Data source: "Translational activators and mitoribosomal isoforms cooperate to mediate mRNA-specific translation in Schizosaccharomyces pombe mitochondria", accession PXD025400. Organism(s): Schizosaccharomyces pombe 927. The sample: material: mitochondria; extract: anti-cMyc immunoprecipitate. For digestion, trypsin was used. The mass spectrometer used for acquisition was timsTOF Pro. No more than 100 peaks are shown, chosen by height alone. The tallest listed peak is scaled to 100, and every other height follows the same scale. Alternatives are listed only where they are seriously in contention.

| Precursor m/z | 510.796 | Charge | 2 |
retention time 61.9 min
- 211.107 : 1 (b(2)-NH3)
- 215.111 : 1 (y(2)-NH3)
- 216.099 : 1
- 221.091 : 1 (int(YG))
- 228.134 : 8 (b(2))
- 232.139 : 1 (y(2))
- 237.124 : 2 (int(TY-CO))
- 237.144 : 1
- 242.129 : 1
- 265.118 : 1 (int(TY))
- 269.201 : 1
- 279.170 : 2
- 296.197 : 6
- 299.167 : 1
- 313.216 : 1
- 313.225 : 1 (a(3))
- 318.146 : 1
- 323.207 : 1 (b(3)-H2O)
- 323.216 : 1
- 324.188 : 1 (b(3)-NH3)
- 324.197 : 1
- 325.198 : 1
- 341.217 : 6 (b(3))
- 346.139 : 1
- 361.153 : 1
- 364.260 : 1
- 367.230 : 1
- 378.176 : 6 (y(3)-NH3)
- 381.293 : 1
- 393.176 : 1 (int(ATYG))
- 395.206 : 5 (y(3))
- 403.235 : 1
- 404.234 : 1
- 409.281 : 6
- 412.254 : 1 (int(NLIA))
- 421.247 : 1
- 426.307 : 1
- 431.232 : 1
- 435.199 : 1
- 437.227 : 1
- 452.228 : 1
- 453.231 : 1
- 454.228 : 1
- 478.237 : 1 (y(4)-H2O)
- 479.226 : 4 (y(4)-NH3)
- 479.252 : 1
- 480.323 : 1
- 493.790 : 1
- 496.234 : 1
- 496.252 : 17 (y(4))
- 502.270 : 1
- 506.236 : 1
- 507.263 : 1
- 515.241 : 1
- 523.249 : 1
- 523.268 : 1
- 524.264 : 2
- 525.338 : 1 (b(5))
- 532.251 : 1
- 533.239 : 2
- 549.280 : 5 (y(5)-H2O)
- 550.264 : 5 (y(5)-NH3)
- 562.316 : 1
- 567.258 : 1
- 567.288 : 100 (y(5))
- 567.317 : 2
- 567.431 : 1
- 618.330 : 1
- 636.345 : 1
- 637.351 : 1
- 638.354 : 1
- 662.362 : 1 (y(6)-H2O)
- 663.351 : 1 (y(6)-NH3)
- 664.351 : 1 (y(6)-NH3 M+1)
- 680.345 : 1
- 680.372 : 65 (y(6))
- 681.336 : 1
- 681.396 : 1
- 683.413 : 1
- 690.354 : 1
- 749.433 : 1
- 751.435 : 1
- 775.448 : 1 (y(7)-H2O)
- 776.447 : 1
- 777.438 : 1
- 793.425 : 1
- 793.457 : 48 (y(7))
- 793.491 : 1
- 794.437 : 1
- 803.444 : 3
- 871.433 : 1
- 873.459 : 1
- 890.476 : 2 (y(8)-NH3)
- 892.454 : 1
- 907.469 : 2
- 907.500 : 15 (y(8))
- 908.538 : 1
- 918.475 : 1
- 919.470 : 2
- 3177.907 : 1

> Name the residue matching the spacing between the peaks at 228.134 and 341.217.
The interval measures 113.083 and matches leucine or isoleucine (L/I), residue mass 113.084.

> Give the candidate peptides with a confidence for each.
LNLIATYGR
Posterior probability: 99%
Also possible: none